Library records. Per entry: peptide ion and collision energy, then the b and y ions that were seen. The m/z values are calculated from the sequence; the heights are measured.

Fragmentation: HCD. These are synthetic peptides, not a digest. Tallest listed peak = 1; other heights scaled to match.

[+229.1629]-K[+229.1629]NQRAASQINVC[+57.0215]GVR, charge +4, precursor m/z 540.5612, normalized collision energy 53
175.119, 1.00 y1
274.187, 0.06 y2
294.218, 0.09 b1^2
329.215, 0.07 b4^3
331.209, 0.28 y3
351.239, 0.10 b2^2
376.573, 0.05 b6^3
405.584, 0.07 b7^3
415.268, 0.15 b3^2
448.270, 0.08 b8^3
491.239, 0.31 y4
493.319, 0.07 b4^2
528.838, 0.04 b5^2
564.356, 0.10 b6^2
587.428, 0.06 b1
590.308, 0.14 y5
607.872, 0.18 b7^2
671.901, 0.15 b8^2
701.471, 0.03 b2
704.351, 0.18 y6
785.465, 0.04 b10^2
817.435, 0.05 y7

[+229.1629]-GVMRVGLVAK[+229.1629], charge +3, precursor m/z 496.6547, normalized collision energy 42
287.192, 0.14 b1
337.204, 0.27 b4^2
376.276, 0.89 y1
386.260, 0.61 b2
415.249, 0.06 b6^2
447.313, 1.00 y2
471.791, 0.11 b7^2
486.332, 0.04 y7^2
517.301, 0.26 b3
521.326, 0.10 b8^2
546.381, 0.50 y3
551.852, 0.03 y8^2
556.844, 0.06 b9^2
659.465, 0.09 y4
673.402, 0.03 b4
716.487, 0.27 y5
815.555, 0.11 y6
942.576, 0.02 b7
1041.644, 0.03 b8
1102.697, 0.02 y8

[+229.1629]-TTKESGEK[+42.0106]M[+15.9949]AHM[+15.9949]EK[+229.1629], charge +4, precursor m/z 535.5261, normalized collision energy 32
280.684, 0.04 b3^2
326.681, 0.02 y3^2
345.205, 0.14 b4^2
376.276, 0.08 y1
388.721, 0.07 b5^2
393.202, 0.03 y7^3
395.210, 0.08 y4^2
430.729, 0.07 y5^2
436.216, 0.04 y8^3
455.223, 0.08 y9^3
481.753, 0.02 b7^2
484.234, 0.13 y10^3
504.246, 0.16 y6^2
505.318, 0.08 y2
560.361, 0.30 b3
589.299, 0.31 y7^2
640.324, 0.14 b9^2
652.354, 0.08 y3
653.820, 0.19 y8^2
682.331, 1.00 y9^2
689.403, 0.11 b4
725.847, 0.55 y10^2
776.435, 0.03 b5
789.413, 0.05 y4
790.368, 0.19 y11^2
860.450, 0.04 y5

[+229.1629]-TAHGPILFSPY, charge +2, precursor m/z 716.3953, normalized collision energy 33
182.081, 0.03 y1
279.134, 1.00 y2
331.218, 0.01 b1
347.198, 0.15 b5^2
366.166, 0.21 y3
402.255, 0.06 b2
403.740, 0.97 b6^2
460.282, 0.65 b7^2
533.816, 0.16 b8^2
539.314, 0.23 b3
577.332, 0.16 b9^2
596.335, 0.20 b4
625.858, 0.02 b10^2
693.388, 0.01 b5
806.472, 0.13 b6
919.556, 0.17 b7
1066.625, 0.13 b8
1153.657, 0.10 b9

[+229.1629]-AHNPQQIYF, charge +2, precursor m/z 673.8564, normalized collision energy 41
166.086, 0.02 y1
301.207, 0.15 b1
325.185, 0.19 b4^2
329.150, 0.04 y2
389.214, 0.35 b5^2
438.266, 0.46 b2
453.243, 0.13 b6^2
552.309, 1.00 b3
649.362, 0.04 b4
777.421, 0.17 b5
905.479, 0.06 b6